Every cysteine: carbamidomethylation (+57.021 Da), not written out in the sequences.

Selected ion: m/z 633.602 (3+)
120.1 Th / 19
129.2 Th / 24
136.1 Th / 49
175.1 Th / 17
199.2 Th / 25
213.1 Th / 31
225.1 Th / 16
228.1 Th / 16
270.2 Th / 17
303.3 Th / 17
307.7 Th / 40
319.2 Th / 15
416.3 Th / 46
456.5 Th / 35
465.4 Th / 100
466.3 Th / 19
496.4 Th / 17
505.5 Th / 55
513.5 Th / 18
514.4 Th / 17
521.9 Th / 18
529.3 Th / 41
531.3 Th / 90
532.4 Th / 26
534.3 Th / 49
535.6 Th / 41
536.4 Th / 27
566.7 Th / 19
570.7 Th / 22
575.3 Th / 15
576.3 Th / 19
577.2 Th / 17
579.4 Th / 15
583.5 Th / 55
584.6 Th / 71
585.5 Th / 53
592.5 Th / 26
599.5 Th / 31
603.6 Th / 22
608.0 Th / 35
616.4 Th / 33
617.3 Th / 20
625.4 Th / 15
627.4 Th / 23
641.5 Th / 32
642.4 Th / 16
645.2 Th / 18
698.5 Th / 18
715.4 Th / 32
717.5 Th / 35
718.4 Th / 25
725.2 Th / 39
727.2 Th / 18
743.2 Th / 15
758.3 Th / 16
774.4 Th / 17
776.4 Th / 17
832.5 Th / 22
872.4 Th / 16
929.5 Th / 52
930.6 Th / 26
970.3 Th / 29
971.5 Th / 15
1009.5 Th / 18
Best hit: SHS[Phospho]S[Phospho]PSLNPDTSPITAK
Conf.: tentative
Close rivals: S[Phospho]HSS[Phospho]PSLNPDTSPITAK, doubtful; SHSS[Phospho]PS[Phospho]LNPDTSPITAK, doubtful
The fragments leave the site open.
Measured neutral mass: 1897.784 Da
Labelled peaks (first sequence): 319.2 y3 | 529.3 y5 | 616.4 y6 | 717.5 y7 | 832.5 y8 | 929.5 y9 | 465.4 y9 2+ | 225.1 b2 | 743.2 b6 | 970.3 b8 | 534.3 b9 2+ | 129.2 y1-H2O | 645.2 b6-H3PO4 | 758.3 b7-H3PO4 | 872.4 b8-H3PO4 | 725.2 b6-H2O or b13-H2O 2+ | 930.6 y9 isotope | 971.5 b8 isotope

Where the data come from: The sample analysed here came from Homo sapiens. The sample: material: fresh frozen brain tissue; clinical group: normal brain. Instrument = Orbitrap Fusion Lumos. Fragment m/z values are accurate only to about 0.5.